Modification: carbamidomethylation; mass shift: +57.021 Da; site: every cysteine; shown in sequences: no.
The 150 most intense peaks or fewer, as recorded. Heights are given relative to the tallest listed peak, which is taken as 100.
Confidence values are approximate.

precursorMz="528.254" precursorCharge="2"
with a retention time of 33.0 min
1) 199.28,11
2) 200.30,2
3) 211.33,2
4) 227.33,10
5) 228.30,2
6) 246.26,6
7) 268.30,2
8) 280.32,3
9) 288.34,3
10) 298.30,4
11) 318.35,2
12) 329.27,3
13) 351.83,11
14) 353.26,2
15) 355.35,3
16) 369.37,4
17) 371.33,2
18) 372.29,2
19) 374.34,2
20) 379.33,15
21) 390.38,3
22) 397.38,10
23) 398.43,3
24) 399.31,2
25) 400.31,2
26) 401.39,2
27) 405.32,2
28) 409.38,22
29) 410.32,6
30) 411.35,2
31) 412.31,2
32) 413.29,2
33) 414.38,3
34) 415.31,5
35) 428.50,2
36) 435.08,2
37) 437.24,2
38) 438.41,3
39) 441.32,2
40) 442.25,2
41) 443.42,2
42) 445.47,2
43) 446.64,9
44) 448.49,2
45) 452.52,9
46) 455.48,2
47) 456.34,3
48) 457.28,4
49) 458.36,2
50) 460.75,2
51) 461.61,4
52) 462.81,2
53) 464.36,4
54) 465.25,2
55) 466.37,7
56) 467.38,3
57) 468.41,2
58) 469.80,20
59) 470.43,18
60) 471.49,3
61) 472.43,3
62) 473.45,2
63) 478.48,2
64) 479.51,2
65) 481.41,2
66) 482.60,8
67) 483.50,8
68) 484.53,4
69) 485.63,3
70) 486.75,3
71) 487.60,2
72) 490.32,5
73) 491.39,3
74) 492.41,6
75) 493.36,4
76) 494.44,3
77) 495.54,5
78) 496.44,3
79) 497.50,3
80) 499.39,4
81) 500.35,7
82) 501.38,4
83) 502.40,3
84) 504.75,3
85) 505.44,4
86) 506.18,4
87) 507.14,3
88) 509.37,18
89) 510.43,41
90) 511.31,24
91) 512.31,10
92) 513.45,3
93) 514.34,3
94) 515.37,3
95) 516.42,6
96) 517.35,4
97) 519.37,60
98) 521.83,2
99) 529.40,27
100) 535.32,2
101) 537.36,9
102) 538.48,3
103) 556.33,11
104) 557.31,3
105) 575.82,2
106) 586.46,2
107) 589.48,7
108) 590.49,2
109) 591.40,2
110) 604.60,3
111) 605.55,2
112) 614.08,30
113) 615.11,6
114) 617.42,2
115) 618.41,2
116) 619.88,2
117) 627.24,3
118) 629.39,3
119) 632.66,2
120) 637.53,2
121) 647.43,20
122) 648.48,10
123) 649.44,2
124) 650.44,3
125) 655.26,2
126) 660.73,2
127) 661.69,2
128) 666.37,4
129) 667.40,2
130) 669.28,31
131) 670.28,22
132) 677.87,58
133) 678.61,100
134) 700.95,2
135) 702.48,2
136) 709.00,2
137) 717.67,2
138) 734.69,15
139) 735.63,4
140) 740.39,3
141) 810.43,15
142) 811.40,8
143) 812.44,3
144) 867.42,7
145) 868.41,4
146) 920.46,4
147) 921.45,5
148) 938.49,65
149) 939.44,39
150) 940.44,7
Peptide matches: {"ELFEQYGAV": "almost certain"}
Chemical formula: C49H70N10O16
Matched intensity: 20%
Bonds covered: 6 of 8
Source protein: CUGBP Elav-like family member 1 (CELF1, Q92879)
Residues: 34-42
Taxon: Homo sapiens
Neutral mass: 1054.493 Da
Specificity: one end was not made by the enzyme
Order not shown by the fragments: E1-F3
Marked peaks: 246.26 is y3; 390.38 is b3; 409.38 is y4; 410.32 is y4 iso1; 537.36 is y5; 538.48 is y5 iso1; 629.39 is b5-H2O; 647.43 is b5; 648.48 is b5 iso1; 666.37 is y6; 667.40 is y6 iso1; 810.43 is b6; 811.40 is b6 iso1; 867.42 is b7; 868.41 is b7 iso1; 921.45 is b8-NH3; 938.49 is b8; 939.44 is b8 iso1

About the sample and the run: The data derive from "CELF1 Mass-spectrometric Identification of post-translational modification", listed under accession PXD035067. The analysed material came from Homo sapiens. The sample: strain: MCF-10A; material: cells, GFP-CELF1 immunoprecipitate gel band; genotype: overexpression of GFP-tagged wild-type CELF1; extract: trypsin digest. For digestion, trypsin was used. MS instrument: Orbitrap Fusion Lumos | fragmentation: CID. The fragment scans are low resolution (about ±0.5 m/z).